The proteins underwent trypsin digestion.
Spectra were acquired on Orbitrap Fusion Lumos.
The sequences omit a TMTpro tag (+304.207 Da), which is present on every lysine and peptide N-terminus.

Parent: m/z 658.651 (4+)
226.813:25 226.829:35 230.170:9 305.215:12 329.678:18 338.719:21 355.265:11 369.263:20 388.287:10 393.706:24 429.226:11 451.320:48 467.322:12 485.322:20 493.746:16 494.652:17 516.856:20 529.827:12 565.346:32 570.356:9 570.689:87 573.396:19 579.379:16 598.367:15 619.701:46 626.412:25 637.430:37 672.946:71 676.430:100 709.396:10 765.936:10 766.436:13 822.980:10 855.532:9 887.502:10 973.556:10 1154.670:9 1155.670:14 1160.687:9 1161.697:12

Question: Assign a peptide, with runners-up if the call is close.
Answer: KPVVLQAHLDM(ox)VPQK
How sure: very high, 99%

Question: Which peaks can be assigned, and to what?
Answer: 451.320 is y1 | 579.379 is y2 | 676.430 is y3 | 338.719 is y3++ | 369.263 is b1++ | 467.322 is b3++ | 516.856 is b4++ | 573.396 is b5++ | 637.430 is b6++ | 672.946 is b7++ | 494.652 is b8+++ | 855.532 is b10++ | 570.689 is b10+++ | 619.701 is b11+++ | 305.215 is tag ion

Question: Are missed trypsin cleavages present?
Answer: No site was missed.

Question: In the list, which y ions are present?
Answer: y1, y2 and y3.